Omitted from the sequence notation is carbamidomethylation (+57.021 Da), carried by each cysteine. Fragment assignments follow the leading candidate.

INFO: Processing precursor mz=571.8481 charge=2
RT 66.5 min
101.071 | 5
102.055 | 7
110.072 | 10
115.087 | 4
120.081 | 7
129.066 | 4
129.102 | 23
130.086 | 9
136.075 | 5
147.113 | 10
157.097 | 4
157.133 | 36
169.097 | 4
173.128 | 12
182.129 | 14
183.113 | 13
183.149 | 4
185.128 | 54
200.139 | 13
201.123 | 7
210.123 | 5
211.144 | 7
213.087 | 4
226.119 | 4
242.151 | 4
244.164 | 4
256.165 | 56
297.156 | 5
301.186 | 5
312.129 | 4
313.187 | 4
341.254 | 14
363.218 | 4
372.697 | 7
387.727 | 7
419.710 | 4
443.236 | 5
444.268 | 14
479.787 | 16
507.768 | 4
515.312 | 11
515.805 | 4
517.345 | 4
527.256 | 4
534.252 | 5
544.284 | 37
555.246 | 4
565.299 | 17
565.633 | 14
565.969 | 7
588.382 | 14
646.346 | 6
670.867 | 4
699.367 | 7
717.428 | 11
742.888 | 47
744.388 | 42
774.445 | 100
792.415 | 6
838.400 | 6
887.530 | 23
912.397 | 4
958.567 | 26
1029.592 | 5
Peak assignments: y1 (147.113), y4 (517.345), y5 (588.382), y6 (717.428), y7 (774.445), y7++ (387.727), y8 (887.530), y8++ (444.268), y9 (958.567), y9++ (479.787), b2 (185.128), b3 (256.165), y1-H2O (129.102), y1-NH3 (130.086), a2 (157.133), int. AIG (242.151), int. AAIG (313.187), Imm-E (102.055)
Top candidate: LAAIGEATRLK
How sure: 0.99
Mods: none | Calculated mass: 1141.6819 Da | Precursor mass error: -0.2 ppm | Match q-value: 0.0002 | Source protein: Plectin (PLEC, Q15149) | Location: 1976-1986 | Order not shown by the fragments: L1-A2, T8-L10

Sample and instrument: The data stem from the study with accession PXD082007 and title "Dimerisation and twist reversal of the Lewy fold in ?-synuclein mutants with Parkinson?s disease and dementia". This sample is of Homo sapiens origin. Sample conditions: material: brain; extract: sarkosyl-insoluble fraction; method: label-free LC-MS/MS, Q Exactive Plus. Digestion was done with trypsin. How were the ions fragmented? By HCD.